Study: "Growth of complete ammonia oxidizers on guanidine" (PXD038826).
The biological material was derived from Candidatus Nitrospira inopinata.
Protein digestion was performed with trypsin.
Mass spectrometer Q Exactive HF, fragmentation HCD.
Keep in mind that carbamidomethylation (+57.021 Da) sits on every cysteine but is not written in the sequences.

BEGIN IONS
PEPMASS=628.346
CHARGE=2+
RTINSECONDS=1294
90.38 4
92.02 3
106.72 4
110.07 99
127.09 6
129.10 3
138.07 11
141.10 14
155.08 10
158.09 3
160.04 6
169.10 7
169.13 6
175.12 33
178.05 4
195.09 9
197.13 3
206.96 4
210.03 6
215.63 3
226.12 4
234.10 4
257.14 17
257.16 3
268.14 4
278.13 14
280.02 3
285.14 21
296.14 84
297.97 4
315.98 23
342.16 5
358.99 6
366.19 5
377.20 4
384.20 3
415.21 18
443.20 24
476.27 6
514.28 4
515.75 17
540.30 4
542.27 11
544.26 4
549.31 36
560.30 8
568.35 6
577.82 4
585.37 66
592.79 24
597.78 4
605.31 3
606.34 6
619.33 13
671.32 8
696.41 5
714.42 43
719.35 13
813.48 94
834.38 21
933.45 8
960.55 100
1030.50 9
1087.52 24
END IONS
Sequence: TGHFVEPTIVR, almost certain
Modified residues: none | Explained intensity: 71% | Bonds covered: 7 of 10 | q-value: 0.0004 | Source protein: aldehyde dehydrogenase (NAD(+)) (NITINOP_2690, A0A0S4KWV5) | Measured neutral mass: 1254.677 Da | Residues whose order the peaks leave open: P7-V10
Assigned peaks: 175.12 y1 | 585.37 y5 | 714.42 y6 | 813.48 y7 | 960.55 y8 | 549.31 y9(2+) | 577.82 y10(2+) | 296.14 b3 | 443.20 b4 | 542.27 b5 | 671.32 b6 | 158.09 y1-NH3 | 257.16 y2-NH3 | 568.35 y5-NH3 | 696.41 y6-H2O | 540.30 y9-H2O(2+) | 278.13 b3-H2O | 268.14 a3 | 415.21 a4 | 514.28 a5 | 619.33 precursor-H2O(2+) | 195.09 int. GH | 257.14 int. HF-CO | 285.14 int. HF | 342.16 int. GHF | 384.20 int. HFV | 110.07 immonium H
Probably mixed in: APGPVDNEVMAR, 2+, precursor 628.31. Ions: 169.10 b2 | 226.12 b3 | 377.20 y3 | 476.27 y4 | 605.31 y5 | 719.35 y6 | 834.38 y7 | 933.45 y8 | 1030.50 y9 | 1087.52 y10